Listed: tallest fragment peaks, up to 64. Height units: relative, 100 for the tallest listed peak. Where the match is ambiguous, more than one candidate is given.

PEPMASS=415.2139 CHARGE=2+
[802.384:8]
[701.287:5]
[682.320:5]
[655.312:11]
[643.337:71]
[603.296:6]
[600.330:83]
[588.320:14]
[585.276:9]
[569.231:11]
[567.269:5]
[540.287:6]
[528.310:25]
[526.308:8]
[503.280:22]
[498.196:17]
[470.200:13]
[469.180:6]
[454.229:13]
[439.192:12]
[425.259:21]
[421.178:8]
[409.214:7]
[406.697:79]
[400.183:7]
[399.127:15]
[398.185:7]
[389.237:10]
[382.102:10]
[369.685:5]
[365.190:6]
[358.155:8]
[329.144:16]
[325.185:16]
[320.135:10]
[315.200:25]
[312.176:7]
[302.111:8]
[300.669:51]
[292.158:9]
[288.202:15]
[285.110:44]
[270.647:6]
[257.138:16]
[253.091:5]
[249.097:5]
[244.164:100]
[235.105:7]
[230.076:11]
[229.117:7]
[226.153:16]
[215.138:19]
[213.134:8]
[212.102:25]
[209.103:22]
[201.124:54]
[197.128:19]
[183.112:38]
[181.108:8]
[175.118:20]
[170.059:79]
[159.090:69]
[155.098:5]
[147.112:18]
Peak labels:
y1 +K 147.112
y2 +P 244.164
y3 +A 315.200
y5 +NV 528.310
y6 +D 643.337
b2 +WD 302.111
y2-18 226.153
b3-17 399.127
b4-17 498.196
b5-17 569.231
p-17(2+) 406.697
internal DNV 329.144
internal DNVA 400.183
Imm-W 159.090
Possible peptides:
1. WDNVAPK (0.95)
Molecular formula: C38H56N10O11 | Mass error: +0.3 ppm | Share of listed intensity explained: 37% | Bond coverage: 5 of 6 | Order not shown by the fragments: N3-V4

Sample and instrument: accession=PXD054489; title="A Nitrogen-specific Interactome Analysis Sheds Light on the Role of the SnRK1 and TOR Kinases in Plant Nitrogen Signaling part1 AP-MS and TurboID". This sample is of Arabidopsis thaliana origin. Recorded for this sample: strain: PSB-D cell culture; material: cell suspension culture cells. Proteolysis: trypsin. Analysis was carried out on Q Exactive.